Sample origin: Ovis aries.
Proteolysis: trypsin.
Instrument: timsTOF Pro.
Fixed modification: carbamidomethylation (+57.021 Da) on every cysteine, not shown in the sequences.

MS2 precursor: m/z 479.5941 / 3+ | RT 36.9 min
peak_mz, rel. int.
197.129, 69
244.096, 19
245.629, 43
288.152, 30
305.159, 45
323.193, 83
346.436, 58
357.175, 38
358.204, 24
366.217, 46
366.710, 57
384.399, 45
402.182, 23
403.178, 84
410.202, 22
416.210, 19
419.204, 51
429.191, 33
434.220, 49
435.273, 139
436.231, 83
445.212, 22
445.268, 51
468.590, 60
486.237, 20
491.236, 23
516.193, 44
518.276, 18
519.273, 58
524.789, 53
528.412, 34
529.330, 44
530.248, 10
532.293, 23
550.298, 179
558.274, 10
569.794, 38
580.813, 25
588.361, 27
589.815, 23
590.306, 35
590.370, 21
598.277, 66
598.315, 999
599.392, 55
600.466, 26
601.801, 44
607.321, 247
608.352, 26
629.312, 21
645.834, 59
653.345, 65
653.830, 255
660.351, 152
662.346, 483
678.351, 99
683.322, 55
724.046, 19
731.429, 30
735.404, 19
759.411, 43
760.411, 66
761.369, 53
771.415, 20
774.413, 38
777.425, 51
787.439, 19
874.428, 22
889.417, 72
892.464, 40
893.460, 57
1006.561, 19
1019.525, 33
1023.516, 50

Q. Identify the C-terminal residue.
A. Arginine (R)

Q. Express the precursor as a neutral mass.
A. Computed: 1435.760 Da. Method: (m/z − 1.00728) × 3.

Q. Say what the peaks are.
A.
m/z 305.159: y2-NH3+
m/z 419.204: int. FRD
m/z 435.273: y3+
m/z 518.276: int. FRDV
m/z 524.789: y9++
m/z 532.293: y4-H2O+
m/z 550.298: y4+
m/z 598.315: y10++
m/z 607.321: y5+
m/z 653.345: y11-H2O++
m/z 653.830: y11-NH3++
m/z 660.351: b5+
m/z 662.346: y11++
m/z 678.351: y6+
m/z 759.411: b6+
m/z 760.411: y7-NH3+
m/z 777.425: y7+
m/z 874.428: y8-H2O+
m/z 892.464: y8+

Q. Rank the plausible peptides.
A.
1) LQFRDVAGDIFR | 0.99

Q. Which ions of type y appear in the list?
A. y3, y4, y5, y6, y7, y8, y9, y10 and y11.

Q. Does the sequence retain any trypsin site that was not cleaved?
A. 1 missed: after R4.

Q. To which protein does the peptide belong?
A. Glucose-6-phosphate dehydrogenase (G6PD, A0AC11C586), residues 470 to 481; number of other genes with the same peptide: 1.